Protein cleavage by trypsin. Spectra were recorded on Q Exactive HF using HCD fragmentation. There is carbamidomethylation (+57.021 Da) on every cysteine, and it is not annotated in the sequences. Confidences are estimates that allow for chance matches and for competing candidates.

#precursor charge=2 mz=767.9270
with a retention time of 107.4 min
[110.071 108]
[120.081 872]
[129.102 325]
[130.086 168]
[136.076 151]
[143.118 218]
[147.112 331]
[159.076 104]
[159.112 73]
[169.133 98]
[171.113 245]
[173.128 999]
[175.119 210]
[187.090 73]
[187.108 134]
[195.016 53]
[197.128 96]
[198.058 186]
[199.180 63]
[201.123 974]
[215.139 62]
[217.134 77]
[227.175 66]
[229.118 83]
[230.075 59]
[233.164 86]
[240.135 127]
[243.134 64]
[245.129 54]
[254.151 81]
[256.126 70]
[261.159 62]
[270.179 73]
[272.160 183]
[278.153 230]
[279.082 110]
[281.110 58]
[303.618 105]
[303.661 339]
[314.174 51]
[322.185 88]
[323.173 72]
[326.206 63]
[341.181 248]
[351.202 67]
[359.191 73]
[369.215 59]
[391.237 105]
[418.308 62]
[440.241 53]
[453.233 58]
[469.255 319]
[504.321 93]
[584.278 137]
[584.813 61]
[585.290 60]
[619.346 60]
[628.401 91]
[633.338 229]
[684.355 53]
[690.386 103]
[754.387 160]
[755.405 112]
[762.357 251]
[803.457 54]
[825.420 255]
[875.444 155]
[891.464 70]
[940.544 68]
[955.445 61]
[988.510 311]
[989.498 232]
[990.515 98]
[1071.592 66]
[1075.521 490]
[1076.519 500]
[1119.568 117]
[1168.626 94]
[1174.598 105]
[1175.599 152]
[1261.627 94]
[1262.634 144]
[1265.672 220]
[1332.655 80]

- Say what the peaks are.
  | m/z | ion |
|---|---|
| 147.112 | y1 +K |
| 278.153 | y2 +M |
| 391.237 | y3 +L |
| 504.321 | y4 +I |
| 619.346 | y5 +D |
| 690.386 | y6 +A |
| 803.457 | y7 +L |
| 1168.626 | y10 +PMH |
| 584.813 | y10++ |
| 1265.672 | y11 +P |
| 633.338 | y11++ |
| 171.113 | b2 +GL |
| 270.179 | b3 +V |
| 129.102 | y1-H2O |
| 130.086 | y1-NH3 |
| 143.118 | a2 |
| 110.071 | imm. H |

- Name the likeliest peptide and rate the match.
  GLVPPMHLADILMK
Estimated confidence: 0.99

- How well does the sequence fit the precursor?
  The deviation from the calculated m/z of 767.9278 is -1.1 ppm.

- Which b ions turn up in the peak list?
  b2 and b3.

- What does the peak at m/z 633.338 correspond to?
  The signal at m/z 633.338 is annotated y11++: the last 11 residues (PPMHLADILMK), charge 2+.

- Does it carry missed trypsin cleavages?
  No missed sites.